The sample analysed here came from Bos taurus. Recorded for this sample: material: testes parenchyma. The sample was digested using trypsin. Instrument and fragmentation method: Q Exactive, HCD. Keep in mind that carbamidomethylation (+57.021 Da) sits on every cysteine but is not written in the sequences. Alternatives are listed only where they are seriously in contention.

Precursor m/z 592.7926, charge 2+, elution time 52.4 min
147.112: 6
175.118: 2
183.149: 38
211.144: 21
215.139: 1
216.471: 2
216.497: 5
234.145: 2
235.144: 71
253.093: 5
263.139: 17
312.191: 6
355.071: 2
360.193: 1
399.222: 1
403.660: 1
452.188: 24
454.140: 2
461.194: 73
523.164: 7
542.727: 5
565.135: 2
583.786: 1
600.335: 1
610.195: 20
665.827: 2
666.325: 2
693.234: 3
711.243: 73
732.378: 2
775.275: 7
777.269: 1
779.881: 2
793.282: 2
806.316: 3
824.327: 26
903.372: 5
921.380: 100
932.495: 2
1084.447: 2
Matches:
- DHLDDILESK | 90%
Modifications: none
Elemental formula: C50H81N13O20
Cleavages seen: 3 of 9
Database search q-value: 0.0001
Assignments: 147.112 -> y1 +K | 234.145 -> y2 +S | 932.495 -> y8 | 253.093 -> b2 +DH | 583.786 -> p-18(2+)